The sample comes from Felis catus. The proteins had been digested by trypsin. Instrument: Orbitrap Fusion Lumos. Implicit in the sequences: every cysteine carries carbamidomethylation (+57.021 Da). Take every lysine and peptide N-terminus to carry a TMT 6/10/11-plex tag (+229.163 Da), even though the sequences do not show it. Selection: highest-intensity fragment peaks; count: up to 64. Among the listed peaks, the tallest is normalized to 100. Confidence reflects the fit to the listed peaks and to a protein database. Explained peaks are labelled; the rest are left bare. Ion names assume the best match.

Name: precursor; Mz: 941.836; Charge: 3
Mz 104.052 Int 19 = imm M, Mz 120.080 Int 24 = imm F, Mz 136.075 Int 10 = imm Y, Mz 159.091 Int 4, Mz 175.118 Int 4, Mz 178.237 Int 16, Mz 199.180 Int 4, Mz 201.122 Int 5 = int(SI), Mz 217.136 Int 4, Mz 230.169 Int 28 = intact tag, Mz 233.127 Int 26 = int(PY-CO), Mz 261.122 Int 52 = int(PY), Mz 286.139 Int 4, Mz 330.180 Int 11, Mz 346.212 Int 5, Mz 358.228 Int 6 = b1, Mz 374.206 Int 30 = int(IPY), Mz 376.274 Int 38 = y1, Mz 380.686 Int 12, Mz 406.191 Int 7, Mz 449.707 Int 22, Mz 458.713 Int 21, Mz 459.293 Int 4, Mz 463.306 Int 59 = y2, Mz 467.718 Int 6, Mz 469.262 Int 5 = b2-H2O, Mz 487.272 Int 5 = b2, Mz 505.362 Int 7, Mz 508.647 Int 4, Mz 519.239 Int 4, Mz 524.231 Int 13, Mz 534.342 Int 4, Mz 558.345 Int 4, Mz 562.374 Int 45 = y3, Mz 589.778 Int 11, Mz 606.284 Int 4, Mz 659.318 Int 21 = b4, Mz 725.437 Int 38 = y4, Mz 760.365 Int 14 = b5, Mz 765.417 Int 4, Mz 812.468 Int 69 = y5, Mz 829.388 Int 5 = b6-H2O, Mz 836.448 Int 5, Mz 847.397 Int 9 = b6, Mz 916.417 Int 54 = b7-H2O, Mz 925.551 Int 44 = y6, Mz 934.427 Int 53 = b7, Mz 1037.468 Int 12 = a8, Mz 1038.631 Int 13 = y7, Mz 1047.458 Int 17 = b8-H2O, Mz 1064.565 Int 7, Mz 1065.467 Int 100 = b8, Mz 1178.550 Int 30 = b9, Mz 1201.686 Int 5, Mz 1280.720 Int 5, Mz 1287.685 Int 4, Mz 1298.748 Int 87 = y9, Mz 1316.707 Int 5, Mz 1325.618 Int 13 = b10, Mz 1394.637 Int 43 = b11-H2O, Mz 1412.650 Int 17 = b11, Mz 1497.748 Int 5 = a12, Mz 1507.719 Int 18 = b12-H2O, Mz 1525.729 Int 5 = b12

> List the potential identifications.
QEGDTSSMIFSIPYIISYVSK
Match confidence: 99%

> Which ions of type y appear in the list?
y1, y2, y3, y4, y5, y6, y7 and y9.

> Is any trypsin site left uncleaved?
None.

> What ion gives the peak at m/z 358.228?
You are looking at b1 at m/z 358.228, which corresponds to the first residue (Q), charge 1+.

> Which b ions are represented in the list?
b1, b2, b4, b5, b6, b7, b8, b9, b10, b11 and b12.